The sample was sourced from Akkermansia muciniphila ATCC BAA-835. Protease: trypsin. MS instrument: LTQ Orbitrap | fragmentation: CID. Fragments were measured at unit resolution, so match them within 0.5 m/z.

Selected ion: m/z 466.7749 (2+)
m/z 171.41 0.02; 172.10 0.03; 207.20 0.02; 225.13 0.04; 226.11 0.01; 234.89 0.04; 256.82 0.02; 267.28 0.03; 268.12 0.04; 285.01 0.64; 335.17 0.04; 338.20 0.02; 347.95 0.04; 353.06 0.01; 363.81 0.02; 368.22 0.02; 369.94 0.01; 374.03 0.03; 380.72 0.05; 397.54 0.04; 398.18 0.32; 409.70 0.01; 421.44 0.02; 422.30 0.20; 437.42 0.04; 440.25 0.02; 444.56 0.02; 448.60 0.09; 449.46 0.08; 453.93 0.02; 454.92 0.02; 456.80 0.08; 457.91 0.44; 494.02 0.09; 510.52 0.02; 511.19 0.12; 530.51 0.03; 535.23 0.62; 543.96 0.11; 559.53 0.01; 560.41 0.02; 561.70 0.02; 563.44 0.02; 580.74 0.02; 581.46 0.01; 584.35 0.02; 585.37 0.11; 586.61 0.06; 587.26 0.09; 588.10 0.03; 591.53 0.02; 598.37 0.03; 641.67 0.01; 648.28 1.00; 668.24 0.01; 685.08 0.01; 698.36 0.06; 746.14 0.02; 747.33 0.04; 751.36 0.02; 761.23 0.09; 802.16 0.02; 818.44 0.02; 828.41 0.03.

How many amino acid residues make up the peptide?
Residue count: 9.

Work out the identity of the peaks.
[(335.17, "y(3) +STK"), (422.30, "y(4) +S"), (535.23, "y(5) +I"), (648.28, "y(6) +L"), (761.23, "y(7) +L"), (172.10, "b(2) +NG"), (285.01, "b(3) +L"), (398.18, "b(4) +L"), (511.19, "b(5) +I"), (598.37, "b(6) +S"), (494.02, "b(5)-NH3"), (457.91, "precursor-H2O++")]

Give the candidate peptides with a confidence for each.
NGLLISSTK [near certain]

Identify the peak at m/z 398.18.
The peak at m/z 398.18 is b(4): the first 4 residues (NGLL), charge 1+.

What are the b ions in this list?
b2, b3, b4, b5 and b6.

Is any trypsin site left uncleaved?
No site was missed.

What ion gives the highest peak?
The identity of the m/z 648.28 peak is y(6): the last 6 residues (LISSTK), charge 1+.